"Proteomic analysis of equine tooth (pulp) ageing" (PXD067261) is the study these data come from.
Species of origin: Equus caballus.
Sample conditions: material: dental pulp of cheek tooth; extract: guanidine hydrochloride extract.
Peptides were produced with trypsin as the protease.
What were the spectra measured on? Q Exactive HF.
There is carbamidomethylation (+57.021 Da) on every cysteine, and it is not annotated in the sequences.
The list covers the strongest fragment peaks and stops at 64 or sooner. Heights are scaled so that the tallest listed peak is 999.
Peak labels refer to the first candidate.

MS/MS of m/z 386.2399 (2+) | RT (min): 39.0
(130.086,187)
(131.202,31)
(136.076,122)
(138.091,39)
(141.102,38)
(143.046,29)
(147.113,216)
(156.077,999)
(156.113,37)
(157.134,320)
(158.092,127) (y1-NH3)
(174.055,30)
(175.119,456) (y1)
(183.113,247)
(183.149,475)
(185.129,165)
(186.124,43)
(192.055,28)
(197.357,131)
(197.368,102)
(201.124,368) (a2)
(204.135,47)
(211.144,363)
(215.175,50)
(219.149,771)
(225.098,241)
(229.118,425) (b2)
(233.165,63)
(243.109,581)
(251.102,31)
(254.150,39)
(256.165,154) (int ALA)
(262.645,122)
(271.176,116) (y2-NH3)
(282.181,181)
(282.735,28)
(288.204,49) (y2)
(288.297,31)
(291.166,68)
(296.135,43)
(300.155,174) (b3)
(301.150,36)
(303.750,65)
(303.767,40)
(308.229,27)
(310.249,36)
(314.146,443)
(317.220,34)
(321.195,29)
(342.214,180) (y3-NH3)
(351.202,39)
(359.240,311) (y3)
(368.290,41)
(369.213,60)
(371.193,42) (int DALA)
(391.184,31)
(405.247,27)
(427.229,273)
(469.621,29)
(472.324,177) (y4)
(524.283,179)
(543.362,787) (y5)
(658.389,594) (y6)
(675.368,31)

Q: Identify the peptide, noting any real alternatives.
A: LDALAIR - 0.85 / DLALAIR - 0.15
The evidence is split between these peptides.